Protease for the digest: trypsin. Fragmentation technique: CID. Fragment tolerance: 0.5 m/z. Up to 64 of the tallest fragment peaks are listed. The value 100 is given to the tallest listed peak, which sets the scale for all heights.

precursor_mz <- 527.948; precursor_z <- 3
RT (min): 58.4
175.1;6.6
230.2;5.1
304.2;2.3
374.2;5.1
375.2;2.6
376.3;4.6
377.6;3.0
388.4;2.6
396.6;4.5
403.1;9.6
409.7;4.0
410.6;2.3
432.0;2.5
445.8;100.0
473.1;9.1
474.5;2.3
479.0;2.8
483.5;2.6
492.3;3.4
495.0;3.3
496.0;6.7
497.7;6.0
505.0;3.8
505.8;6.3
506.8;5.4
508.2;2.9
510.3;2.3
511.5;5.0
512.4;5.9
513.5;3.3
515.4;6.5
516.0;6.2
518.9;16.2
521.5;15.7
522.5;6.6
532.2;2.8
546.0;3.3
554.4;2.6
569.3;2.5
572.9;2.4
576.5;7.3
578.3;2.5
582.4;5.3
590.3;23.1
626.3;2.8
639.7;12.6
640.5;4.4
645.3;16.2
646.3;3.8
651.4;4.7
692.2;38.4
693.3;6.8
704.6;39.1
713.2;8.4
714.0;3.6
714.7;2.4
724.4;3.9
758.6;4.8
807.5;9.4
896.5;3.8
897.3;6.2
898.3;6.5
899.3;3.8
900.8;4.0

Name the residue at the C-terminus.
Arginine (R)

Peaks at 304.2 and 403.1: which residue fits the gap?
The distance between the peaks is 98.9, which fits the residue mass of valine (V), 99.1.

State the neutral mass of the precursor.
With 1.00728 as the proton mass, (m/z − 1.00728) × 3 = 1580.822 Da.

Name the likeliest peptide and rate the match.
[TMT6plex]-RYLIDC[Carbamidomethyl]EVER, probability 0.99

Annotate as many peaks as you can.
y1 (175.1), y2 (304.2), y3 (403.1), b5++ (445.8), b8++ (639.7), b3-NH3 (645.3), b3-NH3 isotope (646.3), y5 (692.2), y5 isotope (693.3), b9++ (704.6), y6 (807.5)